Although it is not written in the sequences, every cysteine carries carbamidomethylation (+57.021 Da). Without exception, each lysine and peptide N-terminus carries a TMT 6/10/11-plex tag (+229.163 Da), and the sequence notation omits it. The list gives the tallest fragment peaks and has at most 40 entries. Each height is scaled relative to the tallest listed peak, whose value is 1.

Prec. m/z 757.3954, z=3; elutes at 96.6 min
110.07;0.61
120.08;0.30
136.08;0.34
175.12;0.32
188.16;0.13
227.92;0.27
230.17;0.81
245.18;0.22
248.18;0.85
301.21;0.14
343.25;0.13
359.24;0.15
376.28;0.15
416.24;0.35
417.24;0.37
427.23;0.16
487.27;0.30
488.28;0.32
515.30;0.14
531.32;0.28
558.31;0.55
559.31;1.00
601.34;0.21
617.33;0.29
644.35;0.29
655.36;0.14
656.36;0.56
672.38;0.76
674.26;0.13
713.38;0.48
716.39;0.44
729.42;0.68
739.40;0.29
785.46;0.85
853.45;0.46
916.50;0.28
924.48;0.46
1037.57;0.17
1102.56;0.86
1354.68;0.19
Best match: LEEALMADMLAHVEELAR
Reliability: 99%
Modifications: only the fixed ones; Elemental formula: C95[13C]4H165N24[15N]O31S2; Calculated monoisotopic mass: 2269.1649 Da; Error: -0.2 ppm; Matched intensity: 46%; Observed mass: 2269.164 Da
Fragment ions:
* 175.12 = y1
* 359.24 = y3
* 617.33 = y5
* 716.39 = y6
* 853.45 = y7
* 427.23 = y7^2
* 924.48 = y8
* 1037.57 = y9
* 1354.68 = y12
* 343.25 = b1
* 601.34 = b3
* 672.38 = b4
* 785.46 = b5
* 916.50 = b6
* 1102.56 = b8
* 110.07 = immonium H
* 230.17 = whole tag

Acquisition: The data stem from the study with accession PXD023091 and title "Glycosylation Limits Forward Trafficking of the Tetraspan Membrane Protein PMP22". This one is from Homo sapiens. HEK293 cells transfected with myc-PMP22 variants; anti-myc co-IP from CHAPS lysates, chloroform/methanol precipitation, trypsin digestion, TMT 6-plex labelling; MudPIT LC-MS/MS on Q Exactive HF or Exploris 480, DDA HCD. Sample details: strain: HEK293; material: cell lysate; treatment: anti-myc co-immunoprecipitation (PMP22 bait); extract: anti-myc immunoprecipitate; method: TMT 6-plex, MudPIT LC-MS/MS. The proteins were cleaved with trypsin. Note that fragmentation was by HCD.